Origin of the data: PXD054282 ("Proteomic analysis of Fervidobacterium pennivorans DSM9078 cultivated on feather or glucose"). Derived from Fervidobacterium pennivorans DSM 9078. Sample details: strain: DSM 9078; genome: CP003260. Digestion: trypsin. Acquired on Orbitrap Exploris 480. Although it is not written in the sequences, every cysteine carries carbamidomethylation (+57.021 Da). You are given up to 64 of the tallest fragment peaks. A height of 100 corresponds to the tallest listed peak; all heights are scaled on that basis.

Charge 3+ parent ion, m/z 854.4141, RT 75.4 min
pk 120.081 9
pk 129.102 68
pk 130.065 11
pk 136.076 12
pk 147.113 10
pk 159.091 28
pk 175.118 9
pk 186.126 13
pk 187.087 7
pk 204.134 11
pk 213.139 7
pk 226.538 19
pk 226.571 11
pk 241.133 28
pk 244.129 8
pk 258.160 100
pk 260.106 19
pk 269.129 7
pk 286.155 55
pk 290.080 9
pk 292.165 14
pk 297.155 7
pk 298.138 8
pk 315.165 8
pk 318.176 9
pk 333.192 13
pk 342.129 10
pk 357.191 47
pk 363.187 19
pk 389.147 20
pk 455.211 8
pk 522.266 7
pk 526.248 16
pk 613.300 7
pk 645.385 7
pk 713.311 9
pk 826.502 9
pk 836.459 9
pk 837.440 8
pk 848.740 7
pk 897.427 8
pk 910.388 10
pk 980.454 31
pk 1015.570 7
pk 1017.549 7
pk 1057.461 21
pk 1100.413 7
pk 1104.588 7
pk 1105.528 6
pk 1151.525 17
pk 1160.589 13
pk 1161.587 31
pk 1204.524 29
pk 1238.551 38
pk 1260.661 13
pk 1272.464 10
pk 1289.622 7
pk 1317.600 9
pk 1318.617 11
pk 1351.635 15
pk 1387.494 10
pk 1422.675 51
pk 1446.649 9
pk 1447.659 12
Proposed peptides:
1) KGILQLLLASHDGDCTTCEMNGK - good
Chemical formula: C105H177N31O37S3 | Theoretical neutral mass: 2560.2084 Da | Mass error: +4.7 ppm | Share of listed intensity explained: 14% | Bond coverage: 7 of 22 | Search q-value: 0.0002 | Source protein: Hydrogenase, Fe-only (Ferpe_0862, H9UBT3) | Position in protein: 83-105 | Species: Fervidobacterium pennivorans
What each peak is: y1-H2O (129.102), y1 (147.113), b2 (186.126), y2 (204.134), y3 (318.176), b12++ (645.385), prec-NH3+++ (848.740), y9 (1100.413), y11 (1272.464), y12 (1387.494)
Further peaks fit a co-eluting peptide: VCEIFFENYEEAR (2+), giving y1 (175.118), b2 (260.106), b3 (389.147), y7 (910.388), y8 (1057.461), y9 (1204.524), y11 (1446.649)